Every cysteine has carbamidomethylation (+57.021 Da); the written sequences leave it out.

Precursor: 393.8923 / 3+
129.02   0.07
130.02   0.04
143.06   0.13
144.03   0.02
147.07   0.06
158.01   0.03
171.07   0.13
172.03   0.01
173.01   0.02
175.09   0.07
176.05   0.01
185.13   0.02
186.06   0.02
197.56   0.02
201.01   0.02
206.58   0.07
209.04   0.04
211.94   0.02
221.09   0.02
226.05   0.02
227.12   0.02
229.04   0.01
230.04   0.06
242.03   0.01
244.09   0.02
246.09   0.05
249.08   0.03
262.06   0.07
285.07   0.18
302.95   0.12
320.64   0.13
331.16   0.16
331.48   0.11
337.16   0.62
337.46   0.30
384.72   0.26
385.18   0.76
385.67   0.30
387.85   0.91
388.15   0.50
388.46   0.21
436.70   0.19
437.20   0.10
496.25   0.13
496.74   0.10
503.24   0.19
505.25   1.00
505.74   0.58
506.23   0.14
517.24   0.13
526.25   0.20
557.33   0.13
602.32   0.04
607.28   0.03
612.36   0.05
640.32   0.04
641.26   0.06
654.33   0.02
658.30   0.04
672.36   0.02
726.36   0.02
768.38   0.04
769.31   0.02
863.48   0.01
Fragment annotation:
147.07  y(1) +K
436.70  y(7)^2+
505.25  y(8)^2+ +H
337.16  y(8)^3+
171.07  b(2) +AV
526.25  b(5) +HAF
320.64  b(6)^2+ +L
768.38  b(7) +E
385.18  b(7)^2+
517.24  b(9)^2+ +HK
496.25  y(8)-H2O^2+
143.06  a(2)
387.85  precursor-H2O^3+
769.31  b(7) isotope
Plausible peptides:
#1 AVHAFLEHKK (prob. 0.95)
PTMs: none; Chemical formula: C55H86N16O13; Monoisotopic mass: 1178.6560 Da; Precursor mass error: -0.8 ppm; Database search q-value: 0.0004; Protein's organism: Acidithiobacillus caldus; Order taken from the database: A1-V2, A4-F5, H8-K9

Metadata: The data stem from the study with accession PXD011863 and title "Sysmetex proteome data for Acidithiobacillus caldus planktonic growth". Organism: Acidithiobacillus caldus. Part of a biomining project studying planktonic and mineral-attached (biofilm) cells of acidophilic bacteria during chalcopyrite bioleaching, alone or in combinations and inoculation orders. This dataset holds proteomes of planktonic Acidithiobacillus caldus cells. The sample: material: planktonic cells. The protease used was trypsin. Run on LTQ Orbitrap Elite. Fragment tolerance: 0.5 m/z.